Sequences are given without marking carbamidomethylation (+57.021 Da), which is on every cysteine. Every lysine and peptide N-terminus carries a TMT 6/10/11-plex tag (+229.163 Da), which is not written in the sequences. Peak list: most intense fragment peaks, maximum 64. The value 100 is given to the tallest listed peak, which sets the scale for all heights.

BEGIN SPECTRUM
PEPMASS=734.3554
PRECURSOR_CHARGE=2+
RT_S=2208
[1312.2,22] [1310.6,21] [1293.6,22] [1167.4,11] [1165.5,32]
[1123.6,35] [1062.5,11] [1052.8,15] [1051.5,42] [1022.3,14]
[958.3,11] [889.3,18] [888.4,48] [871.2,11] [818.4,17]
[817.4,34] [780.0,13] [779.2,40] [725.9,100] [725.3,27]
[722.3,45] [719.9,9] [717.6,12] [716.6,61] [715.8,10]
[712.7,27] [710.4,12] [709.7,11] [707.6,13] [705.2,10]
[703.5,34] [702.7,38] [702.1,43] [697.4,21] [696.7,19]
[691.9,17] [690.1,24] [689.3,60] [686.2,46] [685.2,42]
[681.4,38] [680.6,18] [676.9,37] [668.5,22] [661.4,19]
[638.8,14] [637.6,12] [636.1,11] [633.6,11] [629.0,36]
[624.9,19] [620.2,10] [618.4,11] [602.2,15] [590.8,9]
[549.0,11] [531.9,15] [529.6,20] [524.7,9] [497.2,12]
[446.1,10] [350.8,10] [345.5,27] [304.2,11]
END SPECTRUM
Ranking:
1. DTNEQAYNQR (very high, 99%)
Monoisotopic mass: 1466.6953 Da
Precursor mass error: +0.7 ppm
Matched intensity: 28%
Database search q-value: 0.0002
Protein match: Replication protein A subunit (PAPYR_1678, A0ABQ8UX76)
Position in protein: 1847-1856
Species: Paratrimastix pyriformis
Neutral mass: 1466.696 Da
Order not fixed by the main ion series: N3-E4
Assigned peaks: 779.2 -> y6 | 1022.3 -> y8 | 1123.6 -> y9 | 689.3 -> b4 | 817.4 -> b5 | 888.4 -> b6 | 1051.5 -> b7 | 1165.5 -> b8 | 1293.6 -> b9 | 725.3 -> precursor-H2O++ | 690.1 -> b4 isotope | 818.4 -> b5 isotope | 889.3 -> b6 isotope

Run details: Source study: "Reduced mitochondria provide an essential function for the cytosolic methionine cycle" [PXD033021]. The sample was obtained from Paratrimastix pyriformis. Sample details: material: cells; tmt channels: differential centrifugation subcellular fractions (LOPIT). Protein digestion was performed with trypsin. Fragmentation by CID; spectra measured on Orbitrap Fusion. Low-resolution MS/MS; allow 0.5 m/z on fragment masses.